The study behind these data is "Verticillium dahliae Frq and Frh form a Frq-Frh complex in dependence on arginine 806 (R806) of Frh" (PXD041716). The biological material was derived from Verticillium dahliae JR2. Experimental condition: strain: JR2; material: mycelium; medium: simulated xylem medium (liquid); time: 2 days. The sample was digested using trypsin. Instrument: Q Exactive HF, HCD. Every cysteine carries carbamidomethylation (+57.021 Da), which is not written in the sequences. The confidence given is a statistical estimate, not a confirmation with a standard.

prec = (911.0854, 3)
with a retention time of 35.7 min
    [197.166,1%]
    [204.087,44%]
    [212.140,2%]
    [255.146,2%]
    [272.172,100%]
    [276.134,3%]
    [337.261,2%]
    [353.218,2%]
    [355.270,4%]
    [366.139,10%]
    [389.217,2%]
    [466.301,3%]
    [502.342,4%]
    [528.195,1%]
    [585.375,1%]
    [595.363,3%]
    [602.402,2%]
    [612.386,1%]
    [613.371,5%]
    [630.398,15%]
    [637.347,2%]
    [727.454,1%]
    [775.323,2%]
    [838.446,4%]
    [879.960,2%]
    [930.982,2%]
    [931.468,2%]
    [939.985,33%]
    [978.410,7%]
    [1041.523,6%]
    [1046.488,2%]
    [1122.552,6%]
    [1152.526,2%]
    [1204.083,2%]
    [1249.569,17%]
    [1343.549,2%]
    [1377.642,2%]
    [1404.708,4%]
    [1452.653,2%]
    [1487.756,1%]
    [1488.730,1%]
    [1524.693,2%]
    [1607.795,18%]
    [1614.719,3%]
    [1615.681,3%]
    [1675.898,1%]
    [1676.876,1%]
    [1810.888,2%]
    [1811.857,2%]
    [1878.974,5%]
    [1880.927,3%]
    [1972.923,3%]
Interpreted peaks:
- 272.172: y2 +PR
- 1046.488: y9
- 355.270: b3 +KLI
- 502.342: b4 +F
- 630.398: b5 +Q
- 727.454: b6 +P
- 1404.708: b12
- 255.146: y2-NH3
- 337.261: b3-H2O
- 612.386: b5-H2O
- 613.371: b5-NH3
- 602.402: a5
- 204.087: ox HexNAc
- 366.139: ox HexHexNAc
- 528.195: ox Hex2HexNAc
- 838.446: Y0++
- 939.985: Y1++
- 1041.523: Y2++
- 1122.552: Y3++
- 1675.898: Y0
- 1878.974: Y1
- 276.134: int FQ
- 389.217: int IFQ
Possible identities:
- KLIFQPPSN(HexNAc2Hex4)YTDPR isolated at M+1	0.90
Modifications: an N-glycan of composition HexNAc2Hex4 on N9
Chemical formula: C117H184N22O52
Calculated monoisotopic mass: 2729.2430 Da
Cleavages seen: 5 of 13
Neutral mass: 2730.234 Da (M+1 peak)
Order not fixed by the main ion series: K1-I3, P7-D12, P13-R14